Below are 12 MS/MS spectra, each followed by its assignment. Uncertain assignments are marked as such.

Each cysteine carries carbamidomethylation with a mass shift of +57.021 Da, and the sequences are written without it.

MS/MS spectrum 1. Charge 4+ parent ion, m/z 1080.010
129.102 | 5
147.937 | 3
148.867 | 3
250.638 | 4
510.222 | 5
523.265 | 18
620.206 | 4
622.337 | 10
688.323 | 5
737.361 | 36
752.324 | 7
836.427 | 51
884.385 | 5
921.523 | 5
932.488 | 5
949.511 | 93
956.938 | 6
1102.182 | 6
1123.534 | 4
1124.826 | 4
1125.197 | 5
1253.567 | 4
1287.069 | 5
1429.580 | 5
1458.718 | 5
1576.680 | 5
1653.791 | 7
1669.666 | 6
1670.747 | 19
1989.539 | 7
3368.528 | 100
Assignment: HSNALVDVLPPEADSSISMLQADEKPDVQYSDIGGM(ox)DTQK (prob. 55%); alternatively other (prob. 45%)
Annotated peaks:
- 3368.528: y31
- 949.511: b9
- 836.427: b8
- 737.361: b7
- 523.265: b5
- 622.337: b6
- 752.324: y7
- 921.523: a9
- 510.222: int(PPEAD)
- 1458.718: b14
- 129.102: y1-H2O
- 932.488: b9-NH3

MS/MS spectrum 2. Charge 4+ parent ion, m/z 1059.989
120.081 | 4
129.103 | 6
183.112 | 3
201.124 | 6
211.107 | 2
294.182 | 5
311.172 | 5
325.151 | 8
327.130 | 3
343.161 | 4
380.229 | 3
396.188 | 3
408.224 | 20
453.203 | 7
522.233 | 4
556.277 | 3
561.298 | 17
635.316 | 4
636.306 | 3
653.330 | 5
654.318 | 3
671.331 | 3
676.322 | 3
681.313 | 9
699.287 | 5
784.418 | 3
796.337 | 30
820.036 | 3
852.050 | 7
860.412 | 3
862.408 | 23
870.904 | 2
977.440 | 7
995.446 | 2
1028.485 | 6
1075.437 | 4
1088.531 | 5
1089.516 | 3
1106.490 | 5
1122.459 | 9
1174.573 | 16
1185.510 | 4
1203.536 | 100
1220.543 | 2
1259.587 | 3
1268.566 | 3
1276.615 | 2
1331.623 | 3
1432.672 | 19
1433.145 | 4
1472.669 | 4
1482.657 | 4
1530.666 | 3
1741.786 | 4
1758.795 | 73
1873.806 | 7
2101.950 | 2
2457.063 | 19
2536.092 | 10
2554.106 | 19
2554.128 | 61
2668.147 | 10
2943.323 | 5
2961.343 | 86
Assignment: EVNAGSLLEDFTPPVNPPEEIDDPNDTKPEDWDEREK (prob. 99%)
Modified residues: none
Intensity explained: 83%
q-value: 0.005
Protein's organism: Trichoplusia ni
Order not fixed by the main ion series: E1-N3, A4-L7, E9-D10, F11-T12, P13-V15, P18-E20, I21-D22, P24-D26, E34-K37
Annotated peaks:
- 1203.536: y9
- 2961.343: y25
- 1758.795: y14
- 2554.128: y21
- 862.408: y6
- 408.224: int(PPVN)
- 2457.063: y20
- 1432.672: y11
- 561.298: y4
- 2668.147: y22
- 2536.092: y21-H2O
- 681.313: int(PPEEID)
- 325.151: b3-H2O
- 1873.806: y15
- 852.050: y21^3+
- 453.203: b5-H2O
- 977.440: y7
- 1028.485: b10
- 129.103: y1-H2O
- 201.124: a2
- 2943.323: y25-H2O
- 294.182: int(PPV)
- 1106.490: y8
- 653.330: b7-H2O
- 311.172: int(PVN)
- 699.287: int(PEEIDD)
- 120.081: Imm-F
- 1741.786: y14-NH3
- 1185.510: y9-H2O
- 343.161: b3
- 1472.669: y25-NH3^2+
- 1331.623: y10
- 396.188: b4-H2O
- 1268.566: y21-H2O^2+
- 784.418: b8
- 654.318: b7-NH3
- 1259.587: b12-NH3
- 671.331: b7
- 676.322: y5
- 1530.666: y12-NH3
- 556.277: int(PNDTK)
- 327.130: int(DPN)
- 870.904: y14-H2O^2+
- 2101.950: y17
- 211.107: b2-H2O
- 1276.615: b12
- 1220.543: y20-NH3^2+

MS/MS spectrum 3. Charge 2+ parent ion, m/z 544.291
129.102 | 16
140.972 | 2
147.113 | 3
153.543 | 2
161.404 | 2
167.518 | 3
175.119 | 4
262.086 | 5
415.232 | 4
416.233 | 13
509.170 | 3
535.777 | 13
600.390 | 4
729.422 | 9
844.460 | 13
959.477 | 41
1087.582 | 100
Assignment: KDDEVQVVR (prob. 98%)
Modified residues: none
Intensity explained: 78%
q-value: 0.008
Protein's organism: Spodoptera frugiperda
Order not fixed by the main ion series: V5-V8
Annotated peaks:
- 1087.582: precursor
- 959.477: y8
- 844.460: y7
- 535.777: precursor-NH3^2+
- 729.422: y6
- 600.390: y5
- 175.119: y1

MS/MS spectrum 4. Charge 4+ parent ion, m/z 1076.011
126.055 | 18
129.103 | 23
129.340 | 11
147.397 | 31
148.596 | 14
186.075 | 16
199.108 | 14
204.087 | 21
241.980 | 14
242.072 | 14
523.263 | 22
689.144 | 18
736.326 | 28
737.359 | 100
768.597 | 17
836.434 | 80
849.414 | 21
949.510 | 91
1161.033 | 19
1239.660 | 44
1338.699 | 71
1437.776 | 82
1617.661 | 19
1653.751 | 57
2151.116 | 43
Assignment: HSNALVDVLPPEADSSISMLQADEKPDVQYSDIGGMDTQK (prob. 60%); alternatively other (prob. 40%)
Annotated peaks:
- 737.359: b7
- 949.510: b9
- 836.434: b8
- 1653.751: y15
- 736.326: y7
- 129.103: y1-H2O
- 523.263: b5
- 849.414: y8
- 1161.033: y21-NH3^2+

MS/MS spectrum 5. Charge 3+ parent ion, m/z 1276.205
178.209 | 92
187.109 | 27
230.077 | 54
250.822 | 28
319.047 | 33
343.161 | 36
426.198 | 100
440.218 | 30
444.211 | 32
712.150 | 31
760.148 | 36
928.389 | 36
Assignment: DNLTLWTSDM(ox)QGDGESGETEQKEQPQDVEDQDVS (prob. 60%); alternatively other (prob. 40%)
Annotated peaks:
- 426.198: b4-H2O
- 230.077: b2
- 343.161: b3
- 444.211: b4
- 187.109: y2-H2O

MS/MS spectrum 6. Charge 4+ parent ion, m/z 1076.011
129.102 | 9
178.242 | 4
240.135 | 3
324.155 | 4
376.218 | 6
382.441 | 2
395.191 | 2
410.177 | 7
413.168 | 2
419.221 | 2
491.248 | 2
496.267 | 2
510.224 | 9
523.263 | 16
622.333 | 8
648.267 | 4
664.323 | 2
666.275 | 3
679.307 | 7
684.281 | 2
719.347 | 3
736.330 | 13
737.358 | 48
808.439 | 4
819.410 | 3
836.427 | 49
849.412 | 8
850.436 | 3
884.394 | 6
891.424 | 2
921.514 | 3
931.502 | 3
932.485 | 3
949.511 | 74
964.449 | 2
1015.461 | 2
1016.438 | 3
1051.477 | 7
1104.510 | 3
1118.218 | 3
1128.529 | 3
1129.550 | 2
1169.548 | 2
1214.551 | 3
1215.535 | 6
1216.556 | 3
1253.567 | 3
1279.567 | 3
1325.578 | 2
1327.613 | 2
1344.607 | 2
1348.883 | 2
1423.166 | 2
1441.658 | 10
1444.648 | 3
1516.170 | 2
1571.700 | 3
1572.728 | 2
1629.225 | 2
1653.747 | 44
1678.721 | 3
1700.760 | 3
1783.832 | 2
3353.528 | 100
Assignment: HSNALVDVLPPEADSSISMLQADEKPDVQYSDIGGMDTQK (prob. 90%)
Modified residues: none
Intensity explained: 65%
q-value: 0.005
Order not fixed by the main ion series: H1-A4, P10-M19, L20-E24, P26-D27, V28-Q29, G35-M36, T38-K40
Annotated peaks:
- 949.511: b9
- 836.427: b8
- 737.358: b7
- 1653.747: y15
- 523.263: b5
- 736.330: y7
- 1441.658: y13
- 510.224: int(PPEAD)
- 129.102: y1-H2O
- 849.412: y8
- 622.333: b6
- 1051.477: y10
- 410.177: b4
- 679.307: y6
- 376.218: y3
- 324.155: int(PPE)
- 1214.551: y11
- 819.410: b8-NH3
- 921.514: a9
- 931.502: b9-H2O
- 932.485: b9-NH3
- 719.347: b7-H2O
- 395.191: int(PPEA)
- 413.168: int(PEAD)
- 1129.550: b22-H2O^2+
- 964.449: y9
- 891.424: y16^2+
- 491.248: y4
- 1169.548: y21^2+
- 1325.578: y12-NH3

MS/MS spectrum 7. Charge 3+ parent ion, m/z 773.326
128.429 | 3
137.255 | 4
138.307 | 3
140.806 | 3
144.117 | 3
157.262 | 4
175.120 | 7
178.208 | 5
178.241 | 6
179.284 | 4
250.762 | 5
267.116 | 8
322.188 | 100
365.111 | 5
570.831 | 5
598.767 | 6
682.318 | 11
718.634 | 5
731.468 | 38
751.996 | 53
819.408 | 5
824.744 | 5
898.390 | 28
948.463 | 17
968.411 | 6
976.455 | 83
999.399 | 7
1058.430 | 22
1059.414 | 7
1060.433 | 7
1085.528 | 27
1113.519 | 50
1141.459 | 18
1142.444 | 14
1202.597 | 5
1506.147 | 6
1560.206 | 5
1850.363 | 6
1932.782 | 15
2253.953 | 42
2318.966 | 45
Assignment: MYDRPLAEHM(ox)CSETSGDFR (prob. 90%)
Modified residues: oxidation on M10
Intensity explained: 63%
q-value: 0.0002
Protein's organism: Trichoplusia ni
Order not fixed by the main ion series: M1-E8, S12-E13, T14-D17
Annotated peaks:
- 322.188: y2
- 976.455: b8
- 751.996: precursor-CH4SO^3+
- 1113.519: b9
- 898.390: y8
- 1085.528: a9
- 1058.430: y9
- 1141.459: y10-CH4SO
- 948.463: a8
- 1932.782: b17-CH4SO
- 682.318: y6
- 267.116: a2
- 175.120: y1

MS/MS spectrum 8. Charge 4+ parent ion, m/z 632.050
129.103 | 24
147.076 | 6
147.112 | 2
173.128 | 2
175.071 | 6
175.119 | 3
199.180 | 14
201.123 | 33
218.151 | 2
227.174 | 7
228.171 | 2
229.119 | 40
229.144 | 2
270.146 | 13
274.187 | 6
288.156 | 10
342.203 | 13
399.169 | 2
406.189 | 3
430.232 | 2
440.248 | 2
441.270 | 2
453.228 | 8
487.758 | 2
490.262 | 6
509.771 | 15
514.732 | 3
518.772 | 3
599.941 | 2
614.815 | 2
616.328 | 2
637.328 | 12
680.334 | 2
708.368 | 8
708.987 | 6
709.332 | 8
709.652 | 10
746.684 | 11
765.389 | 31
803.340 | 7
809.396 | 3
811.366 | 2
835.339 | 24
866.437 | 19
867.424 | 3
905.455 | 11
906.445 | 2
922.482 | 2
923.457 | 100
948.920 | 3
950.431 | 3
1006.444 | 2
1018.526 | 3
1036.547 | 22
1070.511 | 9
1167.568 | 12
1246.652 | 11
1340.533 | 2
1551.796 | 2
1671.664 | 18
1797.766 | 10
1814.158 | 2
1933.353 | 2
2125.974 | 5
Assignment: SSILLDVKPWDDETDMKEM(ox)EK (prob. 90%); alternatively SSILLDVKPWDDETDM(ox)KEMEK (prob. 5%)
The fragments leave the site open.
Modified residues: oxidation on M19
Intensity explained: 22%
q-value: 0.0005
Protein's organism: Trichoplusia ni
Order not fixed by the main ion series: P9-D15, K17-E20
Annotated peaks under the best match:
- 835.339: y13^2+
- 129.103: y1-H2O
- 270.146: b3-H2O
- 746.684: y18^3+
- 288.156: b3
- 1797.766: y14
- 803.340: y13-CH4SO^2+
- 708.987: y17^3+
- 175.071: b2
- 147.076: a2
- 948.920: y15^2+
- 406.189: y6^2+
- 616.328: y5-CH4SO
- 1006.444: y16^2+
- 811.366: y6
- 147.112: y1
- 680.334: y5

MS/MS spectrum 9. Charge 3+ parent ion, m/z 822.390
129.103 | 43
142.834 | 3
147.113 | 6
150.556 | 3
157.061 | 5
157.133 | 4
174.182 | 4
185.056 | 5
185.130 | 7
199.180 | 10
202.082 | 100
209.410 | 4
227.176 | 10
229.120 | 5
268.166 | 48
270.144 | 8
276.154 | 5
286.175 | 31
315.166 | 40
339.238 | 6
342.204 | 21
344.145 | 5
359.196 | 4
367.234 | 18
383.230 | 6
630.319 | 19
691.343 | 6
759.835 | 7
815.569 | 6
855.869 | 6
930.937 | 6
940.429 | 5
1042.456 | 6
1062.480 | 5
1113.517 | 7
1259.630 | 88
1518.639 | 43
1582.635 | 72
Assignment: SNIILDVKPWDDETDM(ox)VAMEK (prob. 65%); alternatively SNIILDVKPWDDETDMVAM(ox)EK (prob. 25%)
The fragments leave the site open.
Protein's organism: Trichoplusia ni
Annotated peaks under the best match:
- 202.082: b2
- 1582.635: y13
- 1518.639: y13-CH4SO
- 129.103: y1-H2O
- 315.166: b3
- 342.204: int(ILD)
- 147.113: y1
- 855.869: y14^2+
- 276.154: y2
- 185.056: b2-NH3

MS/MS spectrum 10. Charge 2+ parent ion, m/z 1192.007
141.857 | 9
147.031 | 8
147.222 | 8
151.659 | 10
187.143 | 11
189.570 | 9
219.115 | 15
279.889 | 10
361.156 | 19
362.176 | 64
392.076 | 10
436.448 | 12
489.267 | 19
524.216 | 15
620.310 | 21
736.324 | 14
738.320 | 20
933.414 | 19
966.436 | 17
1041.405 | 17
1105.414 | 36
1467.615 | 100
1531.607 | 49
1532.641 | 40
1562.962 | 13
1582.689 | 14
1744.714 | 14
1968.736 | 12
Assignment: TIM(ox)VNYNPETVSTDYDM(ox)SDR (prob. 60%); alternatively other (prob. 40%)
Annotated peaks:
- 1467.615: y13-CH4SO
- 362.176: b3
- 1531.607: y13
- 1105.414: y9
- 361.156: int(M(ox)VN)
- 524.216: y4
- 187.143: a2

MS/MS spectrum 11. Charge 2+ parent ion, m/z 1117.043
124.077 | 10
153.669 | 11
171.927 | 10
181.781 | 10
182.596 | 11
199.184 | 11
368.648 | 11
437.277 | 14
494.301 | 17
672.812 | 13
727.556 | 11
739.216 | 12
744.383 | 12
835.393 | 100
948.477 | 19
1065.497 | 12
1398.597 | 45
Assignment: (pyro)-QLIVGVNKMDSTEPPYSESR (prob. 90%)
Modified residues: cyclisation to pyroglutamate on the N-terminus
Intensity explained: 57%
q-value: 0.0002
Order not fixed by the main ion series: Q1-V4, V6-K8, M9-S11, T12-E13, P14-R20
Annotated peaks:
- 835.393: y7
- 1398.597: y12
- 494.301: b5
- 437.277: b4
- 1065.497: y9

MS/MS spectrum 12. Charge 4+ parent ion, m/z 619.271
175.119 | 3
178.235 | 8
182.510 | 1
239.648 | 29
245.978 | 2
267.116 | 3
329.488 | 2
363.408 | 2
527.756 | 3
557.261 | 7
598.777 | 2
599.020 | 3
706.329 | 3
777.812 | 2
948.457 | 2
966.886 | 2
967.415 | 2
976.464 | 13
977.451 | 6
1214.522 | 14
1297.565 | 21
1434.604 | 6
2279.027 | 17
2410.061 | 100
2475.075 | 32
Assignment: MYDRPLAEHM(ox)CSETSGDFRR (prob. 90%)
Modified residues: oxidation on M10
Intensity explained: 38%
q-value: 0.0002
Protein's organism: Trichoplusia ni
Order not fixed by the main ion series: M1-E8, C11-D17, F18-R19
Annotated peaks:
- 239.648: y3^2+
- 1297.565: y11-CH4SO
- 2279.027: y19-CH4SO
- 1214.522: y10
- 976.464: b8
- 557.261: b9^2+
- 267.116: a2
- 175.119: y1
- 948.457: a8

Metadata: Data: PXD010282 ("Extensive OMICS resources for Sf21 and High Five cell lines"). The study covers Spodoptera frugiperda and Trichoplusia ni. Proteogenomic resource study building genome assemblies and gene predictions for the insect cell lines Sf21 (Spodoptera frugiperda) and High Five (Trichoplusia ni). Deep proteomes of each cell line were acquired to validate predicted genes; there is no experimental treatment. Enzyme: trypsin. These are deconvoluted peaks, so an ion of higher charge, the precursor included, can appear at its 1+ m/z.